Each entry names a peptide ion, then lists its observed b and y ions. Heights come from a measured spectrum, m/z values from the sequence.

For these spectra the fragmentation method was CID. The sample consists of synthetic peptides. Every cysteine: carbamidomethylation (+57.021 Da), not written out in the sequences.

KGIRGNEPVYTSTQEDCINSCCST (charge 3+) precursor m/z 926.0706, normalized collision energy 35
313.690 30 b6(2+)
367.128 70 y3
378.212 160 b7(2+)
426.738 70 b8(2+)
455.309 30 b4
476.272 809 b9(2+)
527.159 100 y4
557.804 999 b10(2+)
608.328 519 b11(2+)
614.191 120 y5
626.373 70 b6
651.844 310 b12(2+)
702.367 240 b13(2+)
728.234 210 y6
755.416 220 b7
766.397 559 b14(2+)
830.918 599 b15(2+)
841.318 110 y7
852.469 80 b8
888.432 559 b16(2+)
951.537 70 b9
968.447 200 b17(2+)
1001.349 130 y8
1024.989 999 b18(2+)
1082.010 829 b19(2+)
1114.600 30 b10
1116.375 240 y9
1125.526 400 b20(2+)
1205.542 739 b21(2+)
1215.648 10 b11
1239.502 40 y21(2+)
1245.418 210 y10
1285.557 619 b22(2+)
1296.044 20 y22(2+)
1329.073 130 b23(2+)
1373.477 80 y11
1474.524 90 y12
1561.556 190 y13
1662.604 210 y14
1825.667 170 y15

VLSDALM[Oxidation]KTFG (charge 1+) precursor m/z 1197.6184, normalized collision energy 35
452.250 70 y4
486.256 40 b5
599.286 200 y5
712.370 70 y6
746.375 230 b7
783.407 260 y7
874.470 410 b8
898.434 70 y8
975.518 909 b9
985.466 160 y9
1122.586 999 b10

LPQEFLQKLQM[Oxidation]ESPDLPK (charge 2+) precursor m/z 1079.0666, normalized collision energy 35
339.203 38 b3
357.250 696 y3
468.245 164 b4
472.277 114 y4
569.329 999 y5
587.295 152 y10(2+)
613.351 51 b10(2+)
615.314 278 b5
651.342 25 y11(2+)
656.361 885 y6
715.371 25 y12(2+)
728.398 430 b6
751.390 76 b12(2+)
771.913 76 y13(2+)
785.404 367 y7
794.906 63 b13(2+)
843.432 63 b14(2+)
845.448 253 y14(2+)
856.456 809 b7
900.945 569 b15(2+)
909.969 101 y15(2+)
932.439 519 y8
957.487 582 b16(2+)
973.998 594 y16(2+)
984.551 708 b8
1006.014 114 b17(2+)
1022.525 645 y17(2+)
1060.498 455 y9
1097.635 632 b9
1173.582 923 y10
1225.694 645 b10
1301.677 632 y11
1372.729 291 b11
1429.736 354 y12
1501.772 544 b12
1542.820 278 y13
1588.804 784 b13
1685.857 51 b14
1689.888 164 y14
1800.884 974 b15
1818.931 89 y15
1913.968 531 b16
1946.989 38 y16

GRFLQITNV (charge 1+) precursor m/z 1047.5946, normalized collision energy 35
361.198 55 b3
446.261 55 y4
474.282 111 b4
574.320 111 y5
602.341 278 b5
687.404 333 y6
715.425 166 b6
816.473 222 b7
834.472 166 y7
930.516 999 b8

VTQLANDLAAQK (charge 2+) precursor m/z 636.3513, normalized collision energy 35
201.123 20 b2
275.171 80 y2
329.182 170 b3
346.208 290 y3
415.722 20 y8(2+)
417.246 380 y4
442.266 220 b4
513.303 250 b5
530.330 150 y5
536.293 639 y10(2+)
586.817 220 y11(2+)
627.346 649 b6
645.357 150 y6
742.373 110 b7
759.400 779 y7
830.437 999 y8
855.457 160 b8
926.494 220 b9
943.521 559 y9
997.531 130 b10
1071.579 150 y10
1125.590 180 b11

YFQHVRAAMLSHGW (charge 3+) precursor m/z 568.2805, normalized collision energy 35
205.097 20 y1
243.608 20 y4(2+)
262.119 40 y2
311.139 30 b2
399.178 20 y3
416.217 40 b6(2+)
439.198 20 b3
451.735 20 b7(2+)
486.210 30 y4
487.254 90 b8(2+)
514.758 100 y9(2+)
552.774 80 b9(2+)
599.294 30 y5
609.316 40 b10(2+)
632.822 130 y11(2+)
652.832 30 b11(2+)
675.325 70 b5
696.851 320 y12(2+)
721.362 80 b12(2+)
730.334 999 y6
749.872 130 b13(2+)
770.385 90 y13(2+)
801.371 10 y7
872.408 20 y8

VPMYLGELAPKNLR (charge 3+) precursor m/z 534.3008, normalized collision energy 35
314.200 55 y5(2+)
406.261 194 y7(2+)
499.293 166 y9(2+)
555.835 166 y10(2+)
627.394 83 y5
637.367 361 y11(2+)
702.887 999 y12(2+)
751.413 582 y13(2+)
790.380 55 b7

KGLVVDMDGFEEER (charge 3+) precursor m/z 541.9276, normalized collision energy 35
175.119 60 y1
281.627 90 y4(2+)
299.208 30 b3
304.162 160 y2
355.161 160 y5(2+)
372.210 20 b7(2+)
383.672 110 y6(2+)
398.276 130 b4
429.723 110 b8(2+)
433.204 589 y3
441.185 80 y7(2+)
458.234 80 b9(2+)
497.345 200 b5
506.706 30 y8(2+)
531.768 370 b10(2+)
562.247 999 y4
564.219 100 y9(2+)
596.289 330 b11(2+)
612.372 150 b6
613.753 70 y10(2+)
660.811 120 b12(2+)
663.288 20 y11(2+)
709.315 110 y5
725.332 90 b13(2+)
743.412 80 b7
748.340 120 y13(2+)
766.337 110 y6
858.439 100 b8
881.364 50 y7
915.460 130 b9
1062.529 30 b10